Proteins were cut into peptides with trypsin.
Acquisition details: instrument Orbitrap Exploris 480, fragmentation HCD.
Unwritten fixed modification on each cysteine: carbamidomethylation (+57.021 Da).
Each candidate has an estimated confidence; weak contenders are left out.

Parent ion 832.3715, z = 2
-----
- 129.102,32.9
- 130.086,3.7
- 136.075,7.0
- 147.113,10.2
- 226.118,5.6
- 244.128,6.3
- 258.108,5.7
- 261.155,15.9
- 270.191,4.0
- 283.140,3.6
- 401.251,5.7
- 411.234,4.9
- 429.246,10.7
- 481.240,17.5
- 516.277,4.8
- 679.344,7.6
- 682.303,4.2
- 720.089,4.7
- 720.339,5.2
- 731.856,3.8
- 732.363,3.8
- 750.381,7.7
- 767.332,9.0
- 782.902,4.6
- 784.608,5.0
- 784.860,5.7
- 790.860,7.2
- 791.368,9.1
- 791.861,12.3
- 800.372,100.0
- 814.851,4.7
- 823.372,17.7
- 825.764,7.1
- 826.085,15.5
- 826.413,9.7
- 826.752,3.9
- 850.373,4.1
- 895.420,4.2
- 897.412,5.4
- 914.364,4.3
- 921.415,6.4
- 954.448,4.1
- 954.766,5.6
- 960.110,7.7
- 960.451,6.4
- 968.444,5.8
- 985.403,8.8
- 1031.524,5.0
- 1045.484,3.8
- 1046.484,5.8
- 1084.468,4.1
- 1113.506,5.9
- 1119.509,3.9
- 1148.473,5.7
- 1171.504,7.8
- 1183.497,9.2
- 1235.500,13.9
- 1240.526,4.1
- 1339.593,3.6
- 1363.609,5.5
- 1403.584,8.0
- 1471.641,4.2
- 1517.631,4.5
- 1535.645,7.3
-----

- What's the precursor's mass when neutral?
  In daltons, 1662.728, from (m/z − 1.00728) × 2.

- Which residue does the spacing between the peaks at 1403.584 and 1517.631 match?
  A difference of 114.047 is observed; it matches asparagine (N), residue mass 114.043.

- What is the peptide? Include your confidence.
  KGGSVSYAM[Oxidation]GNDGYNK
Assignment confidence: 99%
Other contenders: nothing close

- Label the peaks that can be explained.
  129.102	y1-H2O
130.086	y1-NH3
136.075	imm(Y)
147.113	y1
226.118	b3-NH3
244.128	y2-NH3
261.155	y2
401.251	a5
411.234	b5-H2O
429.246	b5
481.240	y4
516.277	b6
679.344	b7
732.363	b8-H2O
750.381	b8
767.332	y7
800.372	p-CH4SO++
823.372	p-H2O++
850.373	y8-CH4SO
897.412	b9
914.364	y8
985.403	y9
1084.468	y10-CH4SO
1119.509	b12-CH4SO
1148.473	y10
1171.504	y11-CH4SO
1183.497	b12
1235.500	y11
1240.526	b13
1339.593	b14-CH4SO
1403.584	b14
1471.641	y15-CH4SO
1517.631	b15
1535.645	y15

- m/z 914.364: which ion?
  What appears at m/z 914.364 is y8, namely the last 8 residues (MGNDGYNK), charge 1+.

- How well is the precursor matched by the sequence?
  Computed m/z 832.3727, giving -1.4 ppm error.

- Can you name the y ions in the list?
  y1, y2, y4, y7, y8, y9, y10, y11 and y15.

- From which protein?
  TonB-dependent receptor (DW712_00545, A0A414LKT0, Bacteroides intestinalis), residues 240 to 255; it is shared, with other genes numbering 1.